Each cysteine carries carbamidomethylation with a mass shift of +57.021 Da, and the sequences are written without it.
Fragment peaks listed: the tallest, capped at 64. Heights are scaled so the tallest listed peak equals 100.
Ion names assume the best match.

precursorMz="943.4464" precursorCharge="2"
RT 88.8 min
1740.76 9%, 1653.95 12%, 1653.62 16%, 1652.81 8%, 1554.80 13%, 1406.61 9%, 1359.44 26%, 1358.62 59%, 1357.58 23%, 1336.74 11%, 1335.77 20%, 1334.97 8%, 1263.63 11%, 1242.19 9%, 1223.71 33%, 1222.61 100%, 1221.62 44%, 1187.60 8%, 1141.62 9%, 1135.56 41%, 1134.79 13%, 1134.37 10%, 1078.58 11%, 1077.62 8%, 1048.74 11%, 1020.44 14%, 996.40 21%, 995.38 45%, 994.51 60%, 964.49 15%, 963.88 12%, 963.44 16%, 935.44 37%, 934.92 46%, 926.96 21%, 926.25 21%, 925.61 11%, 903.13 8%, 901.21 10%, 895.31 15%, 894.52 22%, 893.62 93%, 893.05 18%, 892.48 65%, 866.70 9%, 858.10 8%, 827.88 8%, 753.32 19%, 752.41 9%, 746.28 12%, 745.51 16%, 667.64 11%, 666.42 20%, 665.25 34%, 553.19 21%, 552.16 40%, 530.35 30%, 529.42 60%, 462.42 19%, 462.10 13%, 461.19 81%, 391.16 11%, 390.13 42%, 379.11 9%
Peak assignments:
mz,ion
529.42,y5+
666.42,y6+
892.48,y8+
963.44,y9+
1077.62,y10+
1221.62,y12+
552.16,b4+
665.25,b5+
752.41,b6+
994.51,b9+
1357.58,b12+
1652.81,b15+
934.92,p-H2O++
935.44,p-NH3++
995.38,b9+ 13C
Sequence: (+42.01)-MFCAISGNAPEHPVVSK, 0.99
Modified residues: acetylation on the N-terminus
Molecular formula: C82H128N22O25S2
Calculated mass: 1884.8862 Da
Mass error: -4.2 ppm
Bond coverage: 9 of 16
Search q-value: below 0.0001
From protein: Pre-mRNA-processing factor 19 (AB1Y20_015651, A0AB34K155)
Residues: 1-17
Order taken from the database: M1-A4, P10-E11, P13-V15, S16-K17

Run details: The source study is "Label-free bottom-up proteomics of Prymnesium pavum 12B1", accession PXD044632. Sample species: Prymnesium parvum. The sample: strain: 12B1; material: lyophilized cell pellet; extract: tryptic peptides (urea/SDS lysate). Peptides were produced with trypsin as the protease. Instrument = Orbitrap Fusion; fragmentation = CID. Low-resolution MS/MS; allow 0.5 m/z on fragment masses.